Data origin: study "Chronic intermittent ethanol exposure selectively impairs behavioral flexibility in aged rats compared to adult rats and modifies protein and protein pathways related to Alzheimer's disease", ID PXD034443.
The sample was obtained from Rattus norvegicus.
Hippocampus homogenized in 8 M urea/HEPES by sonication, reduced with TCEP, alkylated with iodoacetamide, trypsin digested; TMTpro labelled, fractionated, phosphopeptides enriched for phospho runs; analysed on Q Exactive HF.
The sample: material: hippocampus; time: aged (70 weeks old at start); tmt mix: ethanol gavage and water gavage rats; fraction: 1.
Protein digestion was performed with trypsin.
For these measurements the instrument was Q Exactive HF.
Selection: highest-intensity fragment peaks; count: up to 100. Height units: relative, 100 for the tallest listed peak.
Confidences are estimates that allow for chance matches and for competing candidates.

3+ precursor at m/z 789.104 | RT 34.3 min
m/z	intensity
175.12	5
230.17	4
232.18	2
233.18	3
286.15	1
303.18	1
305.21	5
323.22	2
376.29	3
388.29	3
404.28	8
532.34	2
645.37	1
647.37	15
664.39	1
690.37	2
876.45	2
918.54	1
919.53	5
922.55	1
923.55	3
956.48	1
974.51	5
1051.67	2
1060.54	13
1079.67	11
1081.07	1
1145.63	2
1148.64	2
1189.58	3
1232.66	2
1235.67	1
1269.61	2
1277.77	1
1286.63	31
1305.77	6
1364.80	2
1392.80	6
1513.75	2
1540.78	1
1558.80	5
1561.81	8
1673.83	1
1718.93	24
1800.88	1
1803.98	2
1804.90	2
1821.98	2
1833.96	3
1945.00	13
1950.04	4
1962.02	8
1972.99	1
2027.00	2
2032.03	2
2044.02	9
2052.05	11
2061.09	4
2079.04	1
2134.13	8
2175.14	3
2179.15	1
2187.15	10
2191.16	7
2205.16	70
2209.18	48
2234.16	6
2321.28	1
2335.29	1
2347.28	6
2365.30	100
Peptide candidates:
1. [TMTpro]-VQDK[TMTpro]PESPSGSTQIQR [almost certain, 99%]
Modifications: a TMTpro tag on the N-terminus and a TMTpro tag on K4; Molecular formula: C88[13C]14H171N25[15N]4O34; Explained intensity: 52%; Bond coverage: 13 of 15; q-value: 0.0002; Source protein: Unconventional myosin-IXb (Myo9b, Q63358); Species: Rattus norvegicus; Precursor neutral mass: 2364.290 Da; Order not fixed by the main ion series: S9-S11
Marked peaks: 175.12 is y1, 286.15 is y2-NH3, 303.18 is y2, 305.21 is whole tag, 376.29 is a1, 404.28 is b1, 532.34 is b2, 645.37 is y5, 647.37 is b3, 876.45 is y8, 956.48 is y9-NH3, 1051.67 is a4, 1060.54 is y10, 1079.67 is b4, 1189.58 is y11, 1269.61 is y12-NH3, 1277.77 is a6, 1286.63 is y12, 1305.77 is b6, 1364.80 is a7, 1392.80 is b7, 1718.93 is y13, 1803.98 is b12-H2O, 1821.98 is b12, 1833.96 is y14, 1945.00 is y15-NH3, 1950.04 is b13, 1962.02 is y15, 2365.30 is parent